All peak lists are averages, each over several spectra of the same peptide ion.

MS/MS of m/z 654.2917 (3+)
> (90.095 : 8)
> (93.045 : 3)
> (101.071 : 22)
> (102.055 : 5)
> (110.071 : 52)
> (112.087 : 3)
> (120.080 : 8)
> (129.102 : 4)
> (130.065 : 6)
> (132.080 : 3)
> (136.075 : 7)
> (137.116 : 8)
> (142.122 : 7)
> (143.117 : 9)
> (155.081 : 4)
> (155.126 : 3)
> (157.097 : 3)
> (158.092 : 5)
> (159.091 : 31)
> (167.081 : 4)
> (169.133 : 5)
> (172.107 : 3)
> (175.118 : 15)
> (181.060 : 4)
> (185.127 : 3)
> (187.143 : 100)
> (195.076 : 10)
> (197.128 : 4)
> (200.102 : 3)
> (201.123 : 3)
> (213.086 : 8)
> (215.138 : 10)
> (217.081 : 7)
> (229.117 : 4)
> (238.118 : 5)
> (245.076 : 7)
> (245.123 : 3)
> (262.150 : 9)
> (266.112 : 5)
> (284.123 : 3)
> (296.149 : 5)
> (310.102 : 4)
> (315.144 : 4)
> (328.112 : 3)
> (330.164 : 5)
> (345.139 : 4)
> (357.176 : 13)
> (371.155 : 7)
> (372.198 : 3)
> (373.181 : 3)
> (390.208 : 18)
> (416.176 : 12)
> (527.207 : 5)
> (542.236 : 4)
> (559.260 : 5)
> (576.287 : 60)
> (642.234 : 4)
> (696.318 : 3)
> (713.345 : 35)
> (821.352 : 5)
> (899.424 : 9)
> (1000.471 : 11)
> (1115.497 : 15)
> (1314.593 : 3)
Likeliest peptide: TLDEM[Carbamidomethyl]AQDTWHWQSR - high, 90%; TLDE[Carbamidomethyl]MAQDTWHWQSR - very low, 10%
Localization is not certain.
Modifications: carbamidomethylation on M5
Elemental formula: C84H121N25O28S
From protein: UDP-glucose 4-epimerase (galE, P09147)
Position in protein: 317-331
Protein's organism: Escherichia coli
Stretches of unproven order: T1-L2, E4-M5, A6-Q7
Interpreted peaks (first sequence): {"101.071": "imm(Q)", "102.055": "imm(E)", "110.071": "imm(H)", "112.087": "imm(R-NH3)", "158.092": "y1-NH3", "159.091": "imm(W)", "172.107": "int(AQ-CO)", "175.118": "y1", "187.143": "a2", "197.128": "b2-H2O", "200.102": "int(AQ)", "201.123": "int(LD-CO)", "215.138": "b2", "217.081": "int(DT)", "229.117": "int(LD)", "245.076": "int(DE)", "245.123": "y2-NH3", "262.150": "y2", "315.144": "int(WQ)", "330.164": "b3", "345.139": "int(QDT)", "357.176": "y5^2", "372.198": "y3-H2O", "373.181": "y3-NH3", "390.208": "y3", "416.176": "int(AQDT)", "559.260": "y4-NH3", "576.287": "y4", "696.318": "y5-NH3", "713.345": "y5", "899.424": "y6", "1000.471": "y7", "1115.497": "y8", "1314.593": "y10"}

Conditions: Sample from Escherichia coli. The fragmentation method was HCD.